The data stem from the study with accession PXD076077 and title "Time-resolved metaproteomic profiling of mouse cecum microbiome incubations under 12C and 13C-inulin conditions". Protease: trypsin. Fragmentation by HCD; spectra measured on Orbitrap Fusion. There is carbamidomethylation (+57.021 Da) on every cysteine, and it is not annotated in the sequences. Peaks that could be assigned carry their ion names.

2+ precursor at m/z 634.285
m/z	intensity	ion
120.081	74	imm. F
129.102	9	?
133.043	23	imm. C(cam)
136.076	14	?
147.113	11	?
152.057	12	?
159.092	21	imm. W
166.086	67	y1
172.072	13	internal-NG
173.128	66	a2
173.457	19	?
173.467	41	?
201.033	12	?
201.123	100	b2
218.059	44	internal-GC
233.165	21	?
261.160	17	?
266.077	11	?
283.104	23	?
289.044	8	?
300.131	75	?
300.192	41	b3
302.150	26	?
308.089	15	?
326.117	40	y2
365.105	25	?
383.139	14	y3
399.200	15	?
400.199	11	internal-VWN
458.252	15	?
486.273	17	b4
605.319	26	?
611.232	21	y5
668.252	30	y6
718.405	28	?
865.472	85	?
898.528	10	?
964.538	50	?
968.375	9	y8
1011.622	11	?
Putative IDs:
1) TVVWNGPMGCF (almost certain, 99%)
Molecular formula: C57H82N14O15S2
Intensity explained: 50%
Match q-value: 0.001
Neutral mass: 1266.555 Da
Specificity: one end was not made by the enzyme
Order taken from the database: T1-V2, P7-M8